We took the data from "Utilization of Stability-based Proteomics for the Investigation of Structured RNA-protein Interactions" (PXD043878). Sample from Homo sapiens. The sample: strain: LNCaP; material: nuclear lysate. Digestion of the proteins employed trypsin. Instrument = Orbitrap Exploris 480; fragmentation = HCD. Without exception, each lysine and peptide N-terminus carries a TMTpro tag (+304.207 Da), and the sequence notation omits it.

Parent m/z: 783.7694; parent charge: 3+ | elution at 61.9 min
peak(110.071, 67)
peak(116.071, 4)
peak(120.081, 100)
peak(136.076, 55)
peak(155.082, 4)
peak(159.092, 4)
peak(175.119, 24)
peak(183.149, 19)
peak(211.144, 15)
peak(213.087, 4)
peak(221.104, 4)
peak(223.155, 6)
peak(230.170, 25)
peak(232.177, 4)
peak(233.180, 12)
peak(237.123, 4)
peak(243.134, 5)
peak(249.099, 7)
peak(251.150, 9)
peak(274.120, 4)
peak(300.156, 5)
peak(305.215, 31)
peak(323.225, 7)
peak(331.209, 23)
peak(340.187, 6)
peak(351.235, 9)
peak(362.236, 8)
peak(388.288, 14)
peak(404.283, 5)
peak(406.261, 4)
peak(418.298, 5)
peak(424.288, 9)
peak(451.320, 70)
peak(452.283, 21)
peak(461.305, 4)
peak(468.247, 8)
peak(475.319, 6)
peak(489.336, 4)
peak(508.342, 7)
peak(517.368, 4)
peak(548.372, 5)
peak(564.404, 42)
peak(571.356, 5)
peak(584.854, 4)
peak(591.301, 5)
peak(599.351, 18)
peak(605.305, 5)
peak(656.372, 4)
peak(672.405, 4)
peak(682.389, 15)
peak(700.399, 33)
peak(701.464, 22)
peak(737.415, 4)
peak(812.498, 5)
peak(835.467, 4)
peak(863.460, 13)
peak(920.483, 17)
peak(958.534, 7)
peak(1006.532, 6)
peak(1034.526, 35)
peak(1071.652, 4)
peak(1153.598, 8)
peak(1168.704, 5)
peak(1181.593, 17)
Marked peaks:
Imm-F 120.081
y1 451.320
Imm-H 110.071
Imm-Y 136.076
y2 564.404
b6 1034.526
b3 700.399
tag ion 305.215
y3 701.464
b1 452.283
int. PL-CO 183.149
b2 599.351
b7 1181.593
b5 920.483
b3-H2O 682.389
int. PL 211.144
b4 863.460
y3²⁺ 351.235
int. HL 251.150
a1 424.288
a7 1153.598
int. PLEQ 468.247
int. PLE 340.187
a6 1006.532
int. HL-CO 223.155
y4-NH3 812.498
y7 1168.704
int. PLEQH 605.305
int. LE 243.134
a2 571.356
a4 835.467
y7²⁺ 584.854
a3 672.405
y6 1071.652
Shortlist:
#1 FFTYGNFPLEQHLK	0.99
Calculated monoisotopic mass: 2348.2814 Da
Mass error: +2.1 ppm
Intensity explained: 76%
Backbone bonds with an ion: 11 of 13
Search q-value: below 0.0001
Taxon: Homo sapiens
Neutral mass: 2348.286 Da
Residues the ladder does not order: L9-Q11